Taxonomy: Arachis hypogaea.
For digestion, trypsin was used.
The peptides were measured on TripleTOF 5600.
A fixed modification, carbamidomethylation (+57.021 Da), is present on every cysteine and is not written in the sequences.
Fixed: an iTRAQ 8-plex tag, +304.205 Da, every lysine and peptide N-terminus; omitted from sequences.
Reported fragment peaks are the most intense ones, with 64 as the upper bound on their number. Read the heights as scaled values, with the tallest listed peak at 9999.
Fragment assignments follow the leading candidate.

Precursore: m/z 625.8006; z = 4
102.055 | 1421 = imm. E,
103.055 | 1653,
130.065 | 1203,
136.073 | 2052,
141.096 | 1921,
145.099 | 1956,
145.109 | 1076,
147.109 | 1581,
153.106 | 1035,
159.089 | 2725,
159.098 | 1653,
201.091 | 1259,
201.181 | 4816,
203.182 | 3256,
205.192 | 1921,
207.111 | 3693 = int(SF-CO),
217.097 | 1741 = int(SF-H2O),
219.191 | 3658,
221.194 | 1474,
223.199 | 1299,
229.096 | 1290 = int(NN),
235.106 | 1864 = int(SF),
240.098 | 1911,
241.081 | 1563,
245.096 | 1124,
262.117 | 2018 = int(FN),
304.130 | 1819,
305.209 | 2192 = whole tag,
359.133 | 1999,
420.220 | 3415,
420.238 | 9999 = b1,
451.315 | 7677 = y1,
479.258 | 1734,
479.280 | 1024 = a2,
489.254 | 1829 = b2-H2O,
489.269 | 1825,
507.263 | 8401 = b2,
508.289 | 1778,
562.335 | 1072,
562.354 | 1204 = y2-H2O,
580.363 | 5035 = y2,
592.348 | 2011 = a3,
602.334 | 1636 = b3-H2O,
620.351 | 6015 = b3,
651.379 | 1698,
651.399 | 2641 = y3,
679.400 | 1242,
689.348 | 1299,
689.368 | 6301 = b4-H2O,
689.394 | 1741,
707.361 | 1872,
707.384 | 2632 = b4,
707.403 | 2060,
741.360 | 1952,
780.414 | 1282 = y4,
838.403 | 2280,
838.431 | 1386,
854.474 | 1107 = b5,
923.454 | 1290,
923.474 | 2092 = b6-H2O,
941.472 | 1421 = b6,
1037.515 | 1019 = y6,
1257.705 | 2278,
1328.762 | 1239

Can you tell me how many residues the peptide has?
Its length is 16 residues.

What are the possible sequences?
DSLSFSFNNFEQEAEK
ID confidence: almost certain, 99%

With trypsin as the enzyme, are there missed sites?
No site was missed.

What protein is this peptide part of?
Legume lectin domain-containing protein (Ahy_A09g041451, A0A445BCT0), residues 26 to 41.